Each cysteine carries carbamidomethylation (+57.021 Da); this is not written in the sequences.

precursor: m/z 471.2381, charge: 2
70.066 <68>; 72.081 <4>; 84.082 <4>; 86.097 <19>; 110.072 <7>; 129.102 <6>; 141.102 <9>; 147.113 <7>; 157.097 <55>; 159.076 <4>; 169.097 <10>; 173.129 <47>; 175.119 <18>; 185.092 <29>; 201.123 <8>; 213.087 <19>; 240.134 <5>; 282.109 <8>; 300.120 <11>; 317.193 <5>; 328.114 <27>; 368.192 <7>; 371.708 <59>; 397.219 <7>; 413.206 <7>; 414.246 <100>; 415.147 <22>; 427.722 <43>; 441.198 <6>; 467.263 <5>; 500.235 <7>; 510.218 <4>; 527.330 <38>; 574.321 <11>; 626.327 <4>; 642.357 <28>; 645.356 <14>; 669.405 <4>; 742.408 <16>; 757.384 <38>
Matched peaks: 175.12 [y1], 317.19 [y3], 414.25 [y4], 527.33 [y5], 642.36 [y6], 757.38 [y7], 427.72 [y8^2+], 185.09 [b2], 300.12 [b3], 415.15 [b4], 397.22 [y4-17], 282.11 [b3-18], 510.22 [b5-18], 157.10 [a2], 141.10 [internal-PA-28], 169.10 [internal-PA], 213.09 [internal-PD], 240.13 [internal-PAA], 328.11 [internal-PDD], 441.20 [internal-PDDL], 70.07 [imm P], 86.10 [imm L/I]
Putative peptide: SPDDLPAAR
Chance of being right: 0.99
Mods: none
Elemental formula: C39H64N12O15
Calculated monoisotopic mass: 940.4614 Da
Precursor mass error: +0.3 ppm
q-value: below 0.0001
Protein match: [acyl-carrier-protein] S-malonyltransferase (FRAAL5668, Q0RE14)
Residues: 294-302
Organism: Frankia alni

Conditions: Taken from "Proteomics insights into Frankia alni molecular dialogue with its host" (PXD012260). The specimen is from Frankia alni ACN14a. Experimental condition: strain: ACN14a. Protein cleavage by trypsin. The measurements were made on Q Exactive.